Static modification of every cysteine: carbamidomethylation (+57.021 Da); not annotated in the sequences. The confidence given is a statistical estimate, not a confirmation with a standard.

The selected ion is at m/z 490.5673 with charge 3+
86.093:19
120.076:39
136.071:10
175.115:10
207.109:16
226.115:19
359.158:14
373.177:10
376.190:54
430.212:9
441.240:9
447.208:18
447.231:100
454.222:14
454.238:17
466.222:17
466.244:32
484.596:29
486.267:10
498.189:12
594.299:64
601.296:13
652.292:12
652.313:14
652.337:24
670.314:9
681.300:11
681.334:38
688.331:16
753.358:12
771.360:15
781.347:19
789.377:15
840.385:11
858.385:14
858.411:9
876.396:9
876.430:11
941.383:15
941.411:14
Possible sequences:
- FPQLDSTSFANSR, probability 98%
Mods: none
Elemental formula: C64H96N18O22
Theoretical neutral mass: 1468.6947 Da
Precursor mass error: -9.9 ppm
Intensity explained: 45%
Cleavages seen: 7 of 12
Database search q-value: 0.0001
Protein: Fatty acid synthase (FASN, P49327)
Species: Homo sapiens
Residues the ladder does not order: F1-L4, N11-R13
Fragment matches: y3 = 376.190, y4-NH3 = 430.212, y4 = 447.231, b4 = 486.267, y5 = 594.299, b5 = 601.296, b6-H2O = 670.314, y6 = 681.334, b6 = 688.331, b7-H2O = 771.360, b7 = 789.377, b8-H2O = 858.411, b8 = 876.396

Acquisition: Sample from Homo sapiens. Experimental condition: strain: induced pluripotent stem cell line 606A1, passage 46; material: cell lysate. Digest: trypsin. Source instrument: TripleTOF 5600.